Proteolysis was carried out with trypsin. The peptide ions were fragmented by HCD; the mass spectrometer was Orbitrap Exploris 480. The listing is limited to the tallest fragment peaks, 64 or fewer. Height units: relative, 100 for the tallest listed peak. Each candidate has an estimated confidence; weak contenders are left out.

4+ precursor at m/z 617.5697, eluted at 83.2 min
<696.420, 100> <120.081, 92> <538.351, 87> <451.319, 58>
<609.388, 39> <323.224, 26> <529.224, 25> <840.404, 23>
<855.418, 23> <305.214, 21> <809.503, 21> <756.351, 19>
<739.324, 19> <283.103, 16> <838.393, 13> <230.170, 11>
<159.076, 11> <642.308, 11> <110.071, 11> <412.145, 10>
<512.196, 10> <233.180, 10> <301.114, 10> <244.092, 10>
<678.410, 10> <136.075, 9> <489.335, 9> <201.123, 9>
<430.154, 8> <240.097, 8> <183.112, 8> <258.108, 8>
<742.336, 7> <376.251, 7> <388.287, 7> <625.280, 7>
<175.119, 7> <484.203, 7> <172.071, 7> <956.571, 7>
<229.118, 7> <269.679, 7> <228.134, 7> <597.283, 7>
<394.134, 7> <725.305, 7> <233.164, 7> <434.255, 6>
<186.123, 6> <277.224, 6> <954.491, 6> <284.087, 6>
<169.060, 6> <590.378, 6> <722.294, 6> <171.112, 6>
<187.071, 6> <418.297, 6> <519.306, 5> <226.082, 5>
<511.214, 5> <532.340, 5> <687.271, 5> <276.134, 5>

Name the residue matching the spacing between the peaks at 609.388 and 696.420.
A residue mass of 87.032, that of serine (S), matches the observed gap of 87.032.

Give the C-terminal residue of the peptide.
Lysine (K).

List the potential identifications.
LGEDNINVVEGNEQFISASK(tmtpro)
Confidence: 99%

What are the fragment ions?
451.319 y1+, 538.351 y2+, 269.679 y2++, 609.388 y3+, 696.420 y4+, 809.503 y5+, 956.571 y6+, 171.112 b2+, 529.224 b5+, 642.308 b6+, 756.351 b7+, 855.418 b8+, 954.491 b9+, 678.410 y4-H2O+, 511.214 b5-H2O+, 512.196 b5-NH3+, 625.280 b6-NH3+, 739.324 b7-NH3+, 838.393 b8-NH3+, 159.076 int. SA, 169.060 int. GE-H2O, 172.071 int. GN, 183.112 int. IS-H2O, 187.071 int. GE, 201.123 int. IS, 226.082 int. NE-H2O, 228.134 int. NI, 229.118 int. VE, 240.097 int. EQ-H2O, 244.092 int. NE, 258.108 int. EQ, 276.134 int. QF, 283.103 int. EGN-H2O, 301.114 int. EGN, 430.154 int. EGNE, 120.081 imm(F), 305.214 cleaved tag

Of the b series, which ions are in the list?
b2, b5, b6, b7, b8 and b9.

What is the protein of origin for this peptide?
Serine protease 1 (PRSS1, P00760, Bos taurus), residues 73 to 92.

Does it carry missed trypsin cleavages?
It has none.

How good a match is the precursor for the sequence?
That is an error of -2.7 ppm, since the calculated m/z is 617.5713.